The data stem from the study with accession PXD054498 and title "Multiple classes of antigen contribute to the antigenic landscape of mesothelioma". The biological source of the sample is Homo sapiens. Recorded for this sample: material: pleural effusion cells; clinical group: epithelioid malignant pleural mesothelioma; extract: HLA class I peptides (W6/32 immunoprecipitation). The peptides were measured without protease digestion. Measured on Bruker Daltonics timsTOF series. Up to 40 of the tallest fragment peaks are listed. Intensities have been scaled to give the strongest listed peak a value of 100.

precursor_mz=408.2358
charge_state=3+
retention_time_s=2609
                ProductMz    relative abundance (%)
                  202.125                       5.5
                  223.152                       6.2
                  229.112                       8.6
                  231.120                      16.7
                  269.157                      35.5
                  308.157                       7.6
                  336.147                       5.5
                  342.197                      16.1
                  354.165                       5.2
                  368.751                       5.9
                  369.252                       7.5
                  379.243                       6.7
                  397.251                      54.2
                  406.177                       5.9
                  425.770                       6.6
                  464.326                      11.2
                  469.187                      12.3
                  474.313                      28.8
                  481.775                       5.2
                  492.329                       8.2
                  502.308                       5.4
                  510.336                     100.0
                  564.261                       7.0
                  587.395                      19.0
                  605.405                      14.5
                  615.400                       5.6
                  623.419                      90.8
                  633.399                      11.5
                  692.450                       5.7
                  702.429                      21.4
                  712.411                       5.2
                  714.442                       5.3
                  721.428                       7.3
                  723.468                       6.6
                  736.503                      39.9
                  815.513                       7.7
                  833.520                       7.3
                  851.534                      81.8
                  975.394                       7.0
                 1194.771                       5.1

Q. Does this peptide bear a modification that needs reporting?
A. Negative.

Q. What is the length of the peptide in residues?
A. 10 amino acid residues.

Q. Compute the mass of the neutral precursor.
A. 1221.686 Da, where the mass equals 3 times (m/z − 1.00728).

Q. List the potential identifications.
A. EEIDLLIKHL (confidence 99%)

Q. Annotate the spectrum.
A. 269.157 y(2) | 397.251 y(3) | 510.336 y(4) | 623.419 y(5) | 736.503 y(6) | 368.751 y(6)²⁺ | 851.534 y(7) | 379.243 y(3)-H2O | 492.329 y(4)-H2O | 833.520 y(7)-H2O | 354.165 b(3)-H2O | 469.187 b(4)-H2O | 229.112 int(ID) | 342.197 int(IDL)

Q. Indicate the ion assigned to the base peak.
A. m/z 510.336 is labelled y(4), which refers to the last 4 residues (IKHL), charge 1+.

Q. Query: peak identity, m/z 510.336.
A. The signal at m/z 510.336 corresponds to y(4), namely the last 4 residues (IKHL), charge 1+.

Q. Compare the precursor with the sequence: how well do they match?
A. Expected m/z 408.2396; deviation -9.2 ppm.